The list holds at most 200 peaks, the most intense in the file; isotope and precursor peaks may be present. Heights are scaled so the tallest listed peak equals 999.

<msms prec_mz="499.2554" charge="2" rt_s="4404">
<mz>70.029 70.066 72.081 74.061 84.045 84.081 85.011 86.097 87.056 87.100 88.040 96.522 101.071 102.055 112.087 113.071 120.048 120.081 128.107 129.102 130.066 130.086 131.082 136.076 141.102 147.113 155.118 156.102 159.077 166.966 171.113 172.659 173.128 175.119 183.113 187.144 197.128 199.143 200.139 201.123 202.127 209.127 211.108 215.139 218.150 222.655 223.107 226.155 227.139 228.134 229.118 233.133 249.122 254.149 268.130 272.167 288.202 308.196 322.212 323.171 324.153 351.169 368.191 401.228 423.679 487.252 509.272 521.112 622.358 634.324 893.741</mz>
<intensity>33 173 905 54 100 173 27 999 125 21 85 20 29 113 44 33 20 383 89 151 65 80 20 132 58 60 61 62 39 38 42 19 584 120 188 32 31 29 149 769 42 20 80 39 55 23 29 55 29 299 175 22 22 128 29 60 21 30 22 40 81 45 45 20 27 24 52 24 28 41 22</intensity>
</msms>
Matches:
  DLM(ox)LSGFAK: 98%
Chemical formula: C44H72N10O14S
Theoretical neutral mass: 996.4950 Da
Error: +1.2 ppm
Explained intensity: 42%
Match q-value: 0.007
Protein match: 2-oxoisovalerate dehydrogenase subunit alpha (bfmBAA, A0A0B6AK65)
Protein positions: 88-96
Species: Priestia megaterium
Observed mass: 996.496 Da
Labelled peaks: 84.081 K-NH3 immonium, 86.097 L/I immonium, 87.100 L/I immonium+i, 88.040 a1, 120.081 F immonium, 129.102 y1-H2O, 130.086 y1-NH3, 147.113 y1, 200.139 y2-H2O, 201.123 a2, 202.127 a2+i, 211.108 b2-H2O, 218.150 y2, 229.118 b2, 509.272 y5, 622.358 y6

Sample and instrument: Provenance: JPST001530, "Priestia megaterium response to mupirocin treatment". Sample source (organism): Priestia megaterium NBRC 15308 = ATCC 14581. Peptides were produced with trypsin as the protease. The mass spectrometer was Q Exactive.